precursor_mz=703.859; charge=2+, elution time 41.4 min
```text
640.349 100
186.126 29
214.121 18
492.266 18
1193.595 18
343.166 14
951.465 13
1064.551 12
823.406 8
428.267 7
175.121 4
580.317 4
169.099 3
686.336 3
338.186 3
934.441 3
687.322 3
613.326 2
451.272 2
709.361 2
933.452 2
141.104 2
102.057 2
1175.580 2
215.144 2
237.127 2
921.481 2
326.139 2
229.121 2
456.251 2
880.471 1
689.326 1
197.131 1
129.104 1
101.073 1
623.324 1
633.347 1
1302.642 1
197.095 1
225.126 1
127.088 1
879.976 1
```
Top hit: NVEIQNEELYR [confident, 99%]
Chemical formula: C60H95N17O22
Calculated mass: 1405.6838 Da
Matched intensity: 48%
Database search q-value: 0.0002
Protein match: DUF1129 family protein (RAK27_13035, A0AAW9K756)
Location: 8-18
Order not shown by the fragments: N1-V2
Fragment ions: 101.073 -> imm(Q); 102.057 -> imm(E); 175.121 -> y(1); 186.126 -> a(2); 197.095 -> b(2)-17; 214.121 -> b(2); 229.121 -> internal VE; 326.139 -> b(3)-17; 338.186 -> y(2); 343.166 -> b(3); 451.272 -> y(3); 456.251 -> b(4); 580.317 -> y(4); 709.361 -> y(5); 823.406 -> y(6); 933.452 -> y(7)-18; 934.441 -> y(7)-17; 951.465 -> y(7); 1064.551 -> y(8); 1175.580 -> y(9)-18; 1193.595 -> y(9)

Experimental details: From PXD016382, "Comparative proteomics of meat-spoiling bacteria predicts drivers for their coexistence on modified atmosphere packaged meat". Cleavage enzyme: trypsin. Measured on Q Exactive HF-X (HCD).